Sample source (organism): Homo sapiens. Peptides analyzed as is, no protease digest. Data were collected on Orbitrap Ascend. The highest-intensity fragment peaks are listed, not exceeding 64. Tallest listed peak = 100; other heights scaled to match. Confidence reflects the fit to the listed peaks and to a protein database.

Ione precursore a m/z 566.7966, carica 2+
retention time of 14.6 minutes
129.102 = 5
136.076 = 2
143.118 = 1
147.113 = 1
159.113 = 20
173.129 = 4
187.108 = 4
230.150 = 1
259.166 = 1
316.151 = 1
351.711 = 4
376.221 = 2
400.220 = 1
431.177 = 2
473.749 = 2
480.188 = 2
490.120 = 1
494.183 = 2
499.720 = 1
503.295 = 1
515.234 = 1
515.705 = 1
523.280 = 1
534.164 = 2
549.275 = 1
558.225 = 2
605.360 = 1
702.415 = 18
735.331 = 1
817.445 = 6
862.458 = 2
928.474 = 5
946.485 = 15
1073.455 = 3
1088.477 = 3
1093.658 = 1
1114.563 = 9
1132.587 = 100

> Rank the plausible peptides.
SVEDPTKQTK - 0.99

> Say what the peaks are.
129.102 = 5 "y1-H2O"
136.076 = 2 "unassigned"
143.118 = 1 "unassigned"
147.113 = 1 "y1"
159.113 = 20 "a2"
173.129 = 4 "unassigned"
187.108 = 4 "b2"
230.150 = 1 "y2-H2O"
259.166 = 1 "unassigned"
316.151 = 1 "b3"
351.711 = 4 "y6^2+"
376.221 = 2 "y3"
400.220 = 1 "y7-H2O^2+"
431.177 = 2 "b4"
473.749 = 2 "y8^2+"
480.188 = 2 "unassigned"
490.120 = 1 "unassigned"
494.183 = 2 "unassigned"
499.720 = 1 "unassigned"
503.295 = 1 "unassigned"
515.234 = 1 "unassigned"
515.705 = 1 "unassigned"
523.280 = 1 "y9^2+"
534.164 = 2 "unassigned"
549.275 = 1 "unassigned"
558.225 = 2 "unassigned"
605.360 = 1 "y5"
702.415 = 18 "y6"
735.331 = 1 "unassigned"
817.445 = 6 "y7"
862.458 = 2 "unassigned"
928.474 = 5 "y8-H2O"
946.485 = 15 "y8"
1073.455 = 3 "unassigned"
1088.477 = 3 "unassigned"
1093.658 = 1 "unassigned"
1114.563 = 9 "unassigned"
1132.587 = 100 "precursor"